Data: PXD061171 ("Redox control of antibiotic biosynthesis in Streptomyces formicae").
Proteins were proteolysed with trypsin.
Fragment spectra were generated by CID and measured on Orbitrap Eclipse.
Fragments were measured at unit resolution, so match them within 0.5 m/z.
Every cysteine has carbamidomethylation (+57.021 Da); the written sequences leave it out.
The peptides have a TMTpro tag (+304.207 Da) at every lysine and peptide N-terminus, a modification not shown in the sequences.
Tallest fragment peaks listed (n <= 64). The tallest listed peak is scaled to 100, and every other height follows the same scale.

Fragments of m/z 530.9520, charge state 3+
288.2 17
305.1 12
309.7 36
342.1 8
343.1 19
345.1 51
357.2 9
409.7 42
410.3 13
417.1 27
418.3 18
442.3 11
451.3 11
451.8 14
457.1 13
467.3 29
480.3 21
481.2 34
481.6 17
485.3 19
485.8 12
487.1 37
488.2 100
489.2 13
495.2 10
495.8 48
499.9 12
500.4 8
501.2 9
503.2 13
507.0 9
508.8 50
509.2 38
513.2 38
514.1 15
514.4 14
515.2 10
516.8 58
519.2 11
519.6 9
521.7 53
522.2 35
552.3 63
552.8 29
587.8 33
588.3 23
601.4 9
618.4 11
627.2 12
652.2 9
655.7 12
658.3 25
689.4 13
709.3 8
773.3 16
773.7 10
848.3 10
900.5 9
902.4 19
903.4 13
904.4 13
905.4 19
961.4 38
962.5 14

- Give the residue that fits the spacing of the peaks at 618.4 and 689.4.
  The spacing comes out at 71.0. That corresponds to alanine (A), residue mass 71.0.

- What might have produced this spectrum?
  #1 ANQAEDGIAELR, probability 0.99

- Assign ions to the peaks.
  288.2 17 y2
305.1 12 none
309.7 36 none
342.1 8 none
343.1 19 none
345.1 51 none
357.2 9 none
409.7 42 none
410.3 13 none
417.1 27 y3
418.3 18 none
442.3 11 none
451.3 11 none
451.8 14 y8 2+
457.1 13 none
467.3 29 b6 2+
480.3 21 none
481.2 34 none
481.6 17 none
485.3 19 none
485.8 12 none
487.1 37 y9 2+
488.2 100 y4
489.2 13 y4 M+1
495.2 10 none
495.8 48 b7 2+
499.9 12 none
500.4 8 none
501.2 9 none
503.2 13 none
507.0 9 none
508.8 50 none
509.2 38 none
513.2 38 none
514.1 15 none
514.4 14 none
515.2 10 none
516.8 58 none
519.2 11 none
519.6 9 none
521.7 53 none
522.2 35 none
552.3 63 b8 2+
552.8 29 none
587.8 33 b9 2+
588.3 23 none
601.4 9 y5
618.4 11 b3
627.2 12 none
652.2 9 b10 2+
655.7 12 none
658.3 25 y6
689.4 13 b4
709.3 8 none
773.3 16 y7
773.7 10 none
848.3 10 none
900.5 9 none
902.4 19 y8
903.4 13 y8 M+1
904.4 13 none
905.4 19 none
961.4 38 none
962.5 14 none